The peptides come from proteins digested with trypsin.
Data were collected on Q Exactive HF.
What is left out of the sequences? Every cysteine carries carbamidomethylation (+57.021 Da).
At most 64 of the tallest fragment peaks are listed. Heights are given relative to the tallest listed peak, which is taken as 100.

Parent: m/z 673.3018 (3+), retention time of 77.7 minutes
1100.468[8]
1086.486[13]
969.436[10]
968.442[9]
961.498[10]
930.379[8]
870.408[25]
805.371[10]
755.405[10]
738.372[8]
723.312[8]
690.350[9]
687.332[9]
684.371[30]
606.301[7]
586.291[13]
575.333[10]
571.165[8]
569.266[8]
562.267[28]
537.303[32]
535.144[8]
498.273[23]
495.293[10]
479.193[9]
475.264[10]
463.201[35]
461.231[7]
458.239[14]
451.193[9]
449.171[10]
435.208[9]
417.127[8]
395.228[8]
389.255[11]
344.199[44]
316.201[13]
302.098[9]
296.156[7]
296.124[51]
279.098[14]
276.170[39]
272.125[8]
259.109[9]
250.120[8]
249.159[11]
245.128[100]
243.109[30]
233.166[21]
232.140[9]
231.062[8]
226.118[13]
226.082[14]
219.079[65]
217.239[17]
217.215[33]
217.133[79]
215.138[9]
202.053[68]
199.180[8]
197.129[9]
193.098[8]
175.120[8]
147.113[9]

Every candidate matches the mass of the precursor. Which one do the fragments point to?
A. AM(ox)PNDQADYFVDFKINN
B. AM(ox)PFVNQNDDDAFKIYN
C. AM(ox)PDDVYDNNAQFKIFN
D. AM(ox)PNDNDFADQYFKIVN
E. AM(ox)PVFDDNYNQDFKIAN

Candidate B, AM(ox)PFVNQNDDDAFKIYN. b and y ions with a match: 1 for A, 7 for B, 2 for C, 1 for D and 2 for E.

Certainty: very high
Explained peaks:
b2: 219.079
y2-NH3: 279.098
y2: 296.124
internal DDA: 302.098
internal PFV: 344.199
internal FKI: 389.255
internal DDDA: 417.127
a4: 435.208
internal PFVN: 458.239
b4: 463.201
b5-CH4SO: 498.273
y4: 537.303
b5: 562.267
y5: 684.371
y6-NH3: 738.372
y6: 755.405
y8-NH3: 968.442
b9-CH4SO: 969.436